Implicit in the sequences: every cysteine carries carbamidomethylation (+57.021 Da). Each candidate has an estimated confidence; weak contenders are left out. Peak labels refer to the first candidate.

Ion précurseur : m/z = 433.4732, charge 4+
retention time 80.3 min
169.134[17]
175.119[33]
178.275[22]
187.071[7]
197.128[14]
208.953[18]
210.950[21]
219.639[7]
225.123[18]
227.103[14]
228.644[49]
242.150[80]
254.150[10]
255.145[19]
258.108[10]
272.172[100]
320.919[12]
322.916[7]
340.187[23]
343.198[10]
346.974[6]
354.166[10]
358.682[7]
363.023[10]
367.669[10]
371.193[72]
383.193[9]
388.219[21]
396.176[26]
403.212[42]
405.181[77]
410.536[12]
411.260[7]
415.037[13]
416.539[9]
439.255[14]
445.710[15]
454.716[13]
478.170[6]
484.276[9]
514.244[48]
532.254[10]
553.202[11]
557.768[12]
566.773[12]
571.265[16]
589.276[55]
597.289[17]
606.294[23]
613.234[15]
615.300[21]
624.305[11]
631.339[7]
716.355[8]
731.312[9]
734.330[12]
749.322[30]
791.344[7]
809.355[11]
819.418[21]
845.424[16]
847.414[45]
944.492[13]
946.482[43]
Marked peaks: 175.119 [y1 +R], 272.172 [y2 +P], 403.212 [y3 +M], 532.254 [y4 +E], 589.276 [y5 +G], 624.305 [y11++], 242.150 [b2 +LQ], 371.193 [b3 +E], 484.276 [b4 +I], 734.330 [b6 +PE(+23.96)], 847.414 [b7 +L], 946.482 [b8 +V], 255.145 [y2-NH3], 514.244 [y4-H2O], 571.265 [y5-H2O], 566.773 [y10-H2O++], 615.300 [y11-H2O++], 225.123 [b2-NH3], 354.166 [b3-NH3], 343.198 [a3], 819.418 [a7], 169.134 [internal VP-CO], 187.071 [internal GE], 197.128 [internal VP], 254.150 [internal PVG], 258.108 [internal QE], 340.187 [internal EIP], 383.193 [internal PVGE]
Proposed peptide: LQEIPELVPVGEMPR plus an aluminium ion in place of three protons (+23.958 Da), site not determined
Estimated confidence: 0.90
Lower-ranked matches: none close
Protein: Minichromosome maintenance protein 5 (MCM5, P29496); Position in protein: 258-272; Protein's organism: Saccharomyces cerevisiae

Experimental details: Biological source: Saccharomyces cerevisiae. Crosslinking mass spectrometry was used to check the 3D organisation of the phosphorylated MCM2-7 double hexamer bound to Sld3-Sld7, especially the flexible Sld3/7 regions, in support of cryo-EM models. A single BS3-crosslinked preparation was digested and fractionated by size exclusion chromatography, and each fraction was analysed by LC-MS/MS, with some fractions injected twice. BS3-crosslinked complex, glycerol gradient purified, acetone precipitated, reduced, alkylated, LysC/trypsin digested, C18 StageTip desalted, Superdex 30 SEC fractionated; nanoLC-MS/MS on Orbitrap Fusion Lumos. Sample details: run type: fraction series; material: purified MCM2-7 double hexamer-Sld3/Sld7 protein complex; treatment: BS3 crosslinking; dose: 5 mM BS3; extract: tryptic peptides, size exclusion enriched crosslinked peptides; fraction: SEC fraction 9. The proteins underwent trypsin digestion. For these measurements the instrument was Orbitrap Fusion Lumos.